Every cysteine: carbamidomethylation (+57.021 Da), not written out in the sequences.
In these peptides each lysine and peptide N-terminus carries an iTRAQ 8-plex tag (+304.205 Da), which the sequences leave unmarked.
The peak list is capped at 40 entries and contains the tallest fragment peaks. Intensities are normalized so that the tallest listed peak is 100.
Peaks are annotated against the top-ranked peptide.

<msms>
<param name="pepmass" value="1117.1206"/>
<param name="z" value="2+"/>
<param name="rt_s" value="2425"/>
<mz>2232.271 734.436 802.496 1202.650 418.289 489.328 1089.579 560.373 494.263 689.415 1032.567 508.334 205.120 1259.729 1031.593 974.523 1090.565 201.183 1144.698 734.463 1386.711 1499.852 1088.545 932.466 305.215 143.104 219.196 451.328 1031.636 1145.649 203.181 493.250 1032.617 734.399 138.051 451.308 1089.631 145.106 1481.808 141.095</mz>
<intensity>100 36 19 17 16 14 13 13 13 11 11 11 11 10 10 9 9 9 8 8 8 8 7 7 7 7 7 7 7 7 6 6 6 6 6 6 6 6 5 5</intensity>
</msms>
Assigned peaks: {"y1 +K": 451.328, "y2 +G": 508.334, "y4 +PE": 734.436, "y7 +PSL": 1031.593, "y8 +L": 1144.698, "y9 +D": 1259.729, "b1 +L": 418.289, "b2 +A": 489.328, "b3 +A": 560.373, "b4 +E": 689.415, "b5 +L": 802.496, "b7 +GD": 974.523, "b8 +D": 1089.579, "b9 +L": 1202.650, "b11 +PS": 1386.711, "b12 +L": 1499.852, "b12-H2O": 1481.808, "cleaved tag": 305.215, "b8+i": 1090.565}
Candidate: LAAELGDDLPSLPEGK (prob. 0.99)
Share of listed intensity explained: 49%
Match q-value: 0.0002
Residues whose order the peaks leave open: G6-D7, P10-S11, P13-E14

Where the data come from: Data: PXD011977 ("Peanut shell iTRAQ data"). This one is from Arachis hypogaea. Sample conditions: run type: fraction series; material: shell; extract: high-pH reversed-phase peptide fraction; itraq channels: mixed treatment conditions. Digestion protease: trypsin. Measured on TripleTOF 5600.